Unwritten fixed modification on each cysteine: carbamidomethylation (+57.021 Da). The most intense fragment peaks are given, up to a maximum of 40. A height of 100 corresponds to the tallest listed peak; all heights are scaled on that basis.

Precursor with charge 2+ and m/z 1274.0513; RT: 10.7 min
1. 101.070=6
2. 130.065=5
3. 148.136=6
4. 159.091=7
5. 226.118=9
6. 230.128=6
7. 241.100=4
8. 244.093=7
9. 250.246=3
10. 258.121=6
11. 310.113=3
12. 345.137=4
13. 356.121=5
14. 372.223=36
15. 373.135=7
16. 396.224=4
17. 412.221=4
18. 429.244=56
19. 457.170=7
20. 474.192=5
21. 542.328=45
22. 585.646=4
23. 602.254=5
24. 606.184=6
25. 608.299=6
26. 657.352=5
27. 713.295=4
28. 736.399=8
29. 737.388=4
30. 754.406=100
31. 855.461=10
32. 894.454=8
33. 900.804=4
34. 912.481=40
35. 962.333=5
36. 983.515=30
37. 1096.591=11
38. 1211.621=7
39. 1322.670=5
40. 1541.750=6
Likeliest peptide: WATDQEDCSDQDLAGTPDLGPQK (0.99)
Modified residues: only the fixed ones; Chemical formula: C105H159N29O43S; Theoretical neutral mass: 2546.0867 Da; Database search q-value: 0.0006; Observed mass: 2546.088 Da; Order not fixed by the main ion series: W1-A2, T3-D4, E6-C8, S9-Q11, P21-K23
Ion assignments: 101.070: immonium Q, 159.091: immonium W, 226.118: int(PQ), 230.128: a2, 244.093: int(DQ), 258.121: b2, 345.137: int(TDQ), 372.223: y3, 373.135: int(DQE), 396.224: int(LGPQ), 412.221: y4-NH3, 429.244: y4, 474.192: b4, 542.328: y5, 602.254: b5, 608.299: int(PDLGPQ), 657.352: y6, 713.295: b6-H2O, 736.399: y7-H2O, 737.388: y7-NH3, 754.406: y7, 855.461: y8, 894.454: y9-H2O, 912.481: y9, 983.515: y10, 1096.591: y11, 1211.621: y12, 1322.670: y13-NH3, 1541.750: y15

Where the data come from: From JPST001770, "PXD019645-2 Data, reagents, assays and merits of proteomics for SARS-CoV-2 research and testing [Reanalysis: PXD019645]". The digest was prepared with trypsin. Acquisition was done on Orbitrap Fusion Lumos.